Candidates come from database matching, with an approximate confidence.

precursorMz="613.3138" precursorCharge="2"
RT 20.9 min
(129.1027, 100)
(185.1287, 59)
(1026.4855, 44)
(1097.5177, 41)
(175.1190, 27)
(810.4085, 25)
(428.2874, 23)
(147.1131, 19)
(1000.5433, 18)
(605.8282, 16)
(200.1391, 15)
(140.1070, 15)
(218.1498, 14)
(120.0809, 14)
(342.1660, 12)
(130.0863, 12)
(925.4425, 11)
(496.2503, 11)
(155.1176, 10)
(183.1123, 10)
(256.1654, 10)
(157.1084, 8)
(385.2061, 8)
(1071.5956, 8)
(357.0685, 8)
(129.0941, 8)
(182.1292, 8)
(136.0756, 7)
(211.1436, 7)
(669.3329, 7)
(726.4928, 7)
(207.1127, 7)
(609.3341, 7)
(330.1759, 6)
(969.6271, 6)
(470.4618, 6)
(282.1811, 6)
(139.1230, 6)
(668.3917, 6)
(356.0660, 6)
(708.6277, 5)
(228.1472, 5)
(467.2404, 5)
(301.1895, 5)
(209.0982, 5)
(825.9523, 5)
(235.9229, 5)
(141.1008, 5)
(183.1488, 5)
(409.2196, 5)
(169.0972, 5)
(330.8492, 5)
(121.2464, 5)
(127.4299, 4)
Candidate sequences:
1. KATDSNISSFR (0.99)
Modifications: none
Calculated mass: 1224.6099 Da
Matched intensity: 33%
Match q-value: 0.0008
Measured neutral mass: 1224.613 Da
Identified fragments: 120.0809 imm(F) | 157.1084 y1-18 | 175.1190 y1 | 182.1292 b2-18 | 183.1123 b2-17 | 200.1391 b2 | 301.1895 b3 | 409.2196 y3 | 496.2503 y4 | 609.3341 y5 | 810.4085 y7 | 925.4425 y8 | 1026.4855 y9 | 1097.5177 y10

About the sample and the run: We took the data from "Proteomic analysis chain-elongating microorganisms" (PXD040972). Protease for the digest: trypsin. Acquisition details: instrument Q Exactive, fragmentation HCD.